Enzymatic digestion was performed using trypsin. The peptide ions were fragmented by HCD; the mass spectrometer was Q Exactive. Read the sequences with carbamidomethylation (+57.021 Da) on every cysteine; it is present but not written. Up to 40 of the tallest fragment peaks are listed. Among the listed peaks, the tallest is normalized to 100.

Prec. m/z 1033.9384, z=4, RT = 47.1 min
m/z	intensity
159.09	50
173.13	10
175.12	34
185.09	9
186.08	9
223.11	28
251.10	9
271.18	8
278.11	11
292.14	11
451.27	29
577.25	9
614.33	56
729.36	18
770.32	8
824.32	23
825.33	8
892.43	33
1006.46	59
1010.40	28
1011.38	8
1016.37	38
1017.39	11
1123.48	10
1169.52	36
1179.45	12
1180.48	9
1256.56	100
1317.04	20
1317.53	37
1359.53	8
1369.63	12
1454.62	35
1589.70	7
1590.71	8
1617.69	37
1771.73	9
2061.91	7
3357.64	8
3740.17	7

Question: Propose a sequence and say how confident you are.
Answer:
  RCPYSCWLTTEYPGHYGEEMDMISYNYDYYIR - 99%

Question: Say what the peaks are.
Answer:
- 175.12: y1
- 451.27: y3
- 614.33: y4
- 729.36: y5
- 892.43: y6
- 1006.46: y7
- 1169.52: y8
- 1256.56: y9
- 1369.63: y10
- 577.25: b4
- 824.32: b6
- 1010.40: b7
- 1123.48: b8
- 1454.62: b11
- 1617.69: b12
- 1771.73: b14
- 1317.04: b21++
- 271.18: y2-NH3
- 223.11: internal YS-CO
- 251.10: internal YS
- 278.11: internal YN
- 292.14: internal PGH
- 159.09: imm. W